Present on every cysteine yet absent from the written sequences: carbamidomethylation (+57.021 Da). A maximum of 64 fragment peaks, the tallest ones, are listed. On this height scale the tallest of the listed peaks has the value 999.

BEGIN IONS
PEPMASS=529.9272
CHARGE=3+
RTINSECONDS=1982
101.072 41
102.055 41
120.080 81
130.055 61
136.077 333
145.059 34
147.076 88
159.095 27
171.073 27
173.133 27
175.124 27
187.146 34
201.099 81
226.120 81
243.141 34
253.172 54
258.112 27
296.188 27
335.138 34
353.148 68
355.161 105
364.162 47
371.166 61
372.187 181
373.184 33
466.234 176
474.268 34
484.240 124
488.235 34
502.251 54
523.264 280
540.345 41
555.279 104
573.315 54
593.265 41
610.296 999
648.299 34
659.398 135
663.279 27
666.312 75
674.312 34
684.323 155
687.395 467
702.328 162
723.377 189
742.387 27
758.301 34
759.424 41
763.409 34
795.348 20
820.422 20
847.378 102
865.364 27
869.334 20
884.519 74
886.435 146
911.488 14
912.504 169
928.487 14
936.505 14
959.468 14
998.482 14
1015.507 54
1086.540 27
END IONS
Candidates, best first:
* EASTIAEYISGYQR	fairly confident, 90%
Modified residues: none | Chemical formula: C69H106N18O25 | Calculated monoisotopic mass: 1586.7577 Da | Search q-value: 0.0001 | From protein: Regenerating islet-derived protein 4 (REG4, Q9BYZ8) | Residues: 75-88 | Precursor neutral mass: 1586.760 Da | Residues the ladder does not order: E1-I5, A6-E7, Y12-R14
Fragment ions: 466.234 [y3] | 523.264 [y4] | 610.296 [y5] | 723.377 [y6] | 886.435 [y7] | 1086.540 [y9] | 502.251 [b5] | 702.328 [b7] | 593.265 [y5-NH3] | 484.240 [b5-H2O] | 555.279 [b6-H2O] | 684.323 [b7-H2O] | 847.378 [b8-H2O] | 102.055 [a1] | 101.072 [imm(Q)] | 136.077 [imm(Y)]

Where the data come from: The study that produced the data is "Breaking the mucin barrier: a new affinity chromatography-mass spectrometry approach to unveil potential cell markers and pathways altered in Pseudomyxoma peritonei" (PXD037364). The study's record names Homo sapiens and Trypanosoma cruzi cruzi. Peptides were generated by digestion with trypsin. The data come from TripleTOF 6600.